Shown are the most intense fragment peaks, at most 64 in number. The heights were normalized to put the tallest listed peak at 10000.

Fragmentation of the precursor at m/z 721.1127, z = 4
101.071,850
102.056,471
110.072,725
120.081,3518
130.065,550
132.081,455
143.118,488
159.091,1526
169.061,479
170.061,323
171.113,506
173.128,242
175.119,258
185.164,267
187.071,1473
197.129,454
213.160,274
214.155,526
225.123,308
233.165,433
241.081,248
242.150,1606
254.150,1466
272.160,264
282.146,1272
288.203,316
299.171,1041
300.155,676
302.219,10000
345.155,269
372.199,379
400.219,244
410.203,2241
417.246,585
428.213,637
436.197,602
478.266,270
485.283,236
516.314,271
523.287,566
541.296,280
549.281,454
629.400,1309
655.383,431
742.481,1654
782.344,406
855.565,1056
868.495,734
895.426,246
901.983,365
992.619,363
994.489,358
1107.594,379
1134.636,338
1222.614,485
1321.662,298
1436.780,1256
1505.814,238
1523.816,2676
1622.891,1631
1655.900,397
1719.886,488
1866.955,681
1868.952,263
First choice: WGTVEEEALFGIDVHHQTLGIIGM(+15.99)GR
Est. probability: 0.90
Modified residues: oxidation on M24
Elemental formula: C128H197N35O39S
Precursor error: -0.4 ppm
Intensity explained: 22%
Backbone bonds with an ion: 7 of 25
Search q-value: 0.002
Protein's organism: Bacillus subtilis
Neutral mass: 2880.422 Da
Residues the ladder does not order: W1-T3, V4-L9, G11-H15, H16-I21, G23-G25
Peak labels: 101.07 [imm. Q], 102.06 [imm. E], 110.07 [imm. H], 120.08 [imm. F], 159.09 [imm. W], 175.12 [y1], 345.16 [b3], 372.20 [y4-CH4SO], 400.22 [y11+++], 436.20 [y4], 485.28 [y5-CH4SO], 549.28 [y5], 655.38 [y7-CH4SO], 1134.64 [y11-CH4SO], 1655.90 [y16-CH4SO], 1719.89 [y16], 1866.96 [y17]

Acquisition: Species sampled: Bacillus subtilis subsp. subtilis str. 168. Recorded for this sample: strain: 168. The protein sample was treated with trypsin for digestion. The mass spectrometer was Q Exactive.